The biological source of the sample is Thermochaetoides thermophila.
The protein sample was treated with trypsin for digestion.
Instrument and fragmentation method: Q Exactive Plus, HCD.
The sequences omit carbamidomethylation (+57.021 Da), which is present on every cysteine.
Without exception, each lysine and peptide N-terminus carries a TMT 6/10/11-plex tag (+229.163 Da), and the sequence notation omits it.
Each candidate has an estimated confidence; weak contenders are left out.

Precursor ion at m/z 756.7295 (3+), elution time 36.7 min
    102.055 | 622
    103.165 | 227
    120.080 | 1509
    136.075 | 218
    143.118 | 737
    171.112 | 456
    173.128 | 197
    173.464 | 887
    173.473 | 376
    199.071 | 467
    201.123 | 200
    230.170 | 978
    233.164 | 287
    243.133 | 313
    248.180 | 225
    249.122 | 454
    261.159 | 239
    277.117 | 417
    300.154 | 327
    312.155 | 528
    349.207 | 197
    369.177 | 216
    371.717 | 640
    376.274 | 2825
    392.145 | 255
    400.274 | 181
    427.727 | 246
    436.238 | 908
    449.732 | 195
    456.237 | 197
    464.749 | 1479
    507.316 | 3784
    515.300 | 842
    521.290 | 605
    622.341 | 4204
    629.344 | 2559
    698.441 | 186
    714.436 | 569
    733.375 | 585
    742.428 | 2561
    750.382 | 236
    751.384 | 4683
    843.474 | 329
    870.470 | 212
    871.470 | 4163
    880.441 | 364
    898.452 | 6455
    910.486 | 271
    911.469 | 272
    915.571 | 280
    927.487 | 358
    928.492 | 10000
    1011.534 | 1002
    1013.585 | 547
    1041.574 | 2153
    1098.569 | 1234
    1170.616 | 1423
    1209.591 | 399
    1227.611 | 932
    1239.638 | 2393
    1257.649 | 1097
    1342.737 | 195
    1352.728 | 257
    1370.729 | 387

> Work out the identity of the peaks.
[(376.27, "y1 +K"), (507.32, "y2 +M"), (622.34, "y3 +D"), (751.38, "y4 +E"), (898.45, "y5 +F"), (449.73, "y5(2+)"), (1011.53, "y6 +L"), (1098.57, "y7 +S"), (1227.61, "y8 +E"), (400.27, "b2 +GL"), (515.30, "b3 +D"), (629.34, "b4 +N"), (742.43, "b5 +L"), (871.47, "b6 +E"), (928.49, "b7 +G"), (1041.57, "b8 +I"), (1170.62, "b9 +E"), (1257.65, "b10 +S"), (1370.73, "b11 +L"), (733.38, "y4-H2O"), (880.44, "y5-H2O"), (1209.59, "y8-H2O"), (910.49, "b7-H2O"), (911.47, "b7-NH3"), (1239.64, "b10-H2O"), (1352.73, "b11-H2O"), (714.44, "a5"), (843.47, "a6"), (1013.59, "a8"), (1342.74, "a11"), (143.12, "internal GI-CO"), (171.11, "internal GI"), (173.13, "internal SL-CO"), (201.12, "internal SL"), (233.16, "internal LF-CO"), (243.13, "internal LE"), (249.12, "internal FE-CO"), (261.16, "internal LF"), (277.12, "internal FE"), (300.15, "internal LEG"), (392.15, "internal FED"), (102.06, "imm E"), (120.08, "imm F"), (230.17, "tag ion")]

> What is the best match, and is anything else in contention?
GLDNLEGIESLFEDMK, probability 99%

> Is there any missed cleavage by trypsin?
Missed sites: 0.